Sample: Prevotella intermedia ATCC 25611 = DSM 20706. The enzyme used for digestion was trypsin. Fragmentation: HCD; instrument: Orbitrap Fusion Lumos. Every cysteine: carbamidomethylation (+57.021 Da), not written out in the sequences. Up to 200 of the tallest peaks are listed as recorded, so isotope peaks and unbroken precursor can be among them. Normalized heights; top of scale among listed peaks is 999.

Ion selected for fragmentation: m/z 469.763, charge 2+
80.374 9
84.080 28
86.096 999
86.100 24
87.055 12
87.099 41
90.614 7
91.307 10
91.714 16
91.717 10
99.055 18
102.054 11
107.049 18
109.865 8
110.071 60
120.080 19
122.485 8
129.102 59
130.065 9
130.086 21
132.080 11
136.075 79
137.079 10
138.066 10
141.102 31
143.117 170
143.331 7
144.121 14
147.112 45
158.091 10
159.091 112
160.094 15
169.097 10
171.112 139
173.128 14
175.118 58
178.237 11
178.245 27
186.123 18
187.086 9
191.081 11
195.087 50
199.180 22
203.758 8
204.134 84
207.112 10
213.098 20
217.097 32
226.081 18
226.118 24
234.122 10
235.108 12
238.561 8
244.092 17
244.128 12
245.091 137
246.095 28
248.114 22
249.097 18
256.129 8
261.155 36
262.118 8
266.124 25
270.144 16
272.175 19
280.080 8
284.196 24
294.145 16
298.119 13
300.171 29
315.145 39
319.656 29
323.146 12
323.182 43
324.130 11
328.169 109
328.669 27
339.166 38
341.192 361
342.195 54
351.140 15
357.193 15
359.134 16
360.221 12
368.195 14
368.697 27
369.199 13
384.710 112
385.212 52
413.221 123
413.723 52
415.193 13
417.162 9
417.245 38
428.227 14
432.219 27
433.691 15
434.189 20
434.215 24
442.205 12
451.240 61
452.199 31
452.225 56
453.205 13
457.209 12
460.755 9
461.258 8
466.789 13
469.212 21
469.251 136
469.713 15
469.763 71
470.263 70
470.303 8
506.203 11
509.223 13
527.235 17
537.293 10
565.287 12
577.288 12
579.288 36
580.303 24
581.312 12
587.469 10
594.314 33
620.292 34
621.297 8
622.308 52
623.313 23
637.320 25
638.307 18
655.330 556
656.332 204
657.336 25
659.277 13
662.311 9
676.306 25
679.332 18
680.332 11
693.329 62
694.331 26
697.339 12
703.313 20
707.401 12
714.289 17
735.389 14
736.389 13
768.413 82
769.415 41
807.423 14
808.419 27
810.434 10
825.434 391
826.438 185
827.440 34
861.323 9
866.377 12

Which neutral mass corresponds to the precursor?
Take the m/z, subtract 1.00728, multiply what remains by 2, and you get 937.511 Da.

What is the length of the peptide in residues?
8 residues long.

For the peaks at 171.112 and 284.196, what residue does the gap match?
A gap of 113.084 fits leucine or isoleucine (L/I), residue mass 113.084.

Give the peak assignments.
| m/z | ion |
|---|---|
| 84.080 | imm K-NH3 |
| 86.096 | imm L/I |
| 87.099 | imm L/I isotope |
| 110.071 | imm H |
| 129.102 | y1-H2O |
| 130.086 | y1-NH3 |
| 143.117 | a2 |
| 144.121 | a2 isotope |
| 147.112 | y1 |
| 159.091 | imm W |
| 160.094 | imm W isotope |
| 171.112 | b2 |
| 186.123 | y2-H2O |
| 195.087 | HG internal |
| 204.134 | y2 |
| 266.124 | QH internal |
| 272.175 | IW-CO internal |
| 284.196 | b3 |
| 300.171 | IW internal |
| 315.145 | WQ internal |
| 319.656 | y5-NH3++ |
| 323.146 | QHG internal |
| 323.182 | y3-H2O |
| 328.169 | y5++ |
| 328.669 | y5++ isotope |
| 341.192 | y3 |
| 342.195 | y3 isotope |
| 357.193 | GIW internal |
| 368.195 | b6++ |
| 384.710 | y6++ |
| 385.212 | y6++ isotope |
| 413.221 | y7++ |
| 413.723 | y7++ isotope |
| 428.227 | IWQ internal |
| 451.240 | y4-H2O |
| 452.225 | y4-NH3 |
| 460.755 | precursor-H2O++ |
| 461.258 | precursor-H2O++ isotope |
| 469.763 | precursor++ |
| 470.263 | precursor++ isotope |
| 509.223 | WQHG internal |
| 565.287 | IWQH internal |
| 638.307 | y5-NH3 |
| 655.330 | y5 |
| 656.332 | y5 isotope |
| 657.336 | y5 2nd isotope |
| 707.401 | a6 |
| 735.389 | b6 |
| 736.389 | b6 isotope |
| 768.413 | y6 |
| 769.415 | y6 isotope |
| 825.434 | y7 |
| 826.438 | y7 isotope |
| 827.440 | y7 2nd isotope |

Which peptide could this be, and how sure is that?
1) LGIWQHGK 99%

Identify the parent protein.
BACON domain-containing protein (PIOMA14_I_1839, A0A0S3ULN6), residues 439 to 446; the same sequence is also encoded elsewhere (other genes: 12).

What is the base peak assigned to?
m/z 86.096 is assigned as imm L/I, that is, the immonium ion of leucine or isoleucine.

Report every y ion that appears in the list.
y1, y2, y3, y5, y6 and y7.

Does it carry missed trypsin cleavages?
The peptide contains none.